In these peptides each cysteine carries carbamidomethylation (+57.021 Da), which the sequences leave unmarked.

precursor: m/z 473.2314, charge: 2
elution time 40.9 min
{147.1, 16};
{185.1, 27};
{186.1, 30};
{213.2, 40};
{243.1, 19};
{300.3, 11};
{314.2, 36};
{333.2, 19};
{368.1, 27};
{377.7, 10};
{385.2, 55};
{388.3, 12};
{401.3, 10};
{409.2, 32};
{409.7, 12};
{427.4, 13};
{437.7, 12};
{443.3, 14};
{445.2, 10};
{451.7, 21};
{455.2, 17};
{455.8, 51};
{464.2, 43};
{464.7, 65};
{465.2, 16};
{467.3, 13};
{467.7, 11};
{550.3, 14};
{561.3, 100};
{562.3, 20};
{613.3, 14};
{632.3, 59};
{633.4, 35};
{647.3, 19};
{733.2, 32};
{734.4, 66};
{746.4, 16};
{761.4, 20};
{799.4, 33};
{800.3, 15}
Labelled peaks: y1 (147.1) | y2 (333.2) | y4 (561.3) | y5 (632.3) | y7++ (409.2) | y8++ (437.7) | b3 (186.1) | b4 (314.2) | b5 (385.2) | b7 (613.3) | b8 (799.4) | b5-NH3 (368.1) | precursor-H2O++ (464.7) | y4 isotope (562.3) | b8 isotope (800.3)
Suggested sequence: AGGQAPMWK 0.99
Chemical formula: C42H64N12O11S; Precursor mass error: -5.9 ppm; Explained intensity: 49%; Bond coverage: 7 of 8; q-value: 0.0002; Source protein: Large ribosomal subunit protein uL15/eL18 domain-containing protein (AB1Y20_002992, A0AB34JAN4); Position in protein: 115-123; Order taken from the database: P6-M7

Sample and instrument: The origin of the sample is Prymnesium parvum. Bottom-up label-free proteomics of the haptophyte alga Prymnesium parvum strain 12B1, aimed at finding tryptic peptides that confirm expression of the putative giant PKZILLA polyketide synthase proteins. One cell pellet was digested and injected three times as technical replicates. Proteins were subjected to digestion with trypsin. MS/MS on Orbitrap Fusion, fragmentation by CID. Fragment masses are of low resolution, good to about 0.5 m/z.